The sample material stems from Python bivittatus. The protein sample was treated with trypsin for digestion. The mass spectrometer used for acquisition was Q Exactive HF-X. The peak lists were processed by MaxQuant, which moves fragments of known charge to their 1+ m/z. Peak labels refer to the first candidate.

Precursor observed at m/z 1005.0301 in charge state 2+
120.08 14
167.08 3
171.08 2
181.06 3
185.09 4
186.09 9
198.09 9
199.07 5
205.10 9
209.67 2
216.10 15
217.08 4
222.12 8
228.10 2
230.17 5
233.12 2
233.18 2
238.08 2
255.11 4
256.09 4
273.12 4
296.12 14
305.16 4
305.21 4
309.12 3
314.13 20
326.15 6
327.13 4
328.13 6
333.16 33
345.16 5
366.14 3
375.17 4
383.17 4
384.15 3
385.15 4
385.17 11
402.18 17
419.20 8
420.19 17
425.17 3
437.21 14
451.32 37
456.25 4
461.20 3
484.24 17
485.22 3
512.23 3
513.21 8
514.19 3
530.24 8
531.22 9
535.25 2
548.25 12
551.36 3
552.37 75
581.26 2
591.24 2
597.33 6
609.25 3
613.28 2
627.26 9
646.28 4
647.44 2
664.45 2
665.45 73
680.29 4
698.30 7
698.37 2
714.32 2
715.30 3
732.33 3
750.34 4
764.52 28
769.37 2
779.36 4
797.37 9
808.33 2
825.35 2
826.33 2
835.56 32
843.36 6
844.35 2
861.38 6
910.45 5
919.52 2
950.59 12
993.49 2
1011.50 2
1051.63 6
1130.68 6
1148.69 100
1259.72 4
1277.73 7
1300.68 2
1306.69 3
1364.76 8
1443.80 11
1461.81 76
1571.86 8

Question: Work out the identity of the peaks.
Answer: {"y1": 451.32, "y2": 552.37, "y3": 665.45, "y4": 764.52, "y5": 835.56, "y6": 950.59, "y7": 1051.63, "y8": 1148.69, "y9": 1277.73, "y10": 1364.76, "y11": 1461.81, "b2": 205.10, "b3": 333.16, "b4": 420.19, "b5": 548.25, "b7": 732.33, "b8": 861.38, "y3-H2O": 647.44, "y8-H2O": 1130.68, "y9-H2O": 1259.72, "y11-H2O": 1443.80, "y12-H2O": 1571.86, "b4-H2O": 402.18, "b5-H2O": 530.24, "b5-NH3": 531.22, "b7-H2O": 714.32, "b7-NH3": 715.30, "b8-H2O": 843.36, "b8-NH3": 844.35, "a3": 305.16, "int. PS-H2O": 167.08, "int. PS": 185.09, "int. GQ": 186.09, "int. QS-H2O": 198.09, "int. SE-H2O": 199.07, "int. QS": 216.10, "int. SE": 217.08, "int. GQS-H2O": 255.11, "int. GQS": 273.12, "int. PSE-H2O": 296.12, "int. PSE": 314.13, "int. PTDA": 385.17, "int. PTDAV": 484.24, "int. PTDAVI": 597.33, "int. PSEPTD": 627.26, "imm F": 120.08, "tag ion": 305.21}

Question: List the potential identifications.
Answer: FGQSQPSEPTDAVITK[TMTpro] (prob. 99%)

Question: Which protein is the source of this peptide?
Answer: Titin (TTN, A0A9F5I8Y1), residues 30494 to 30509.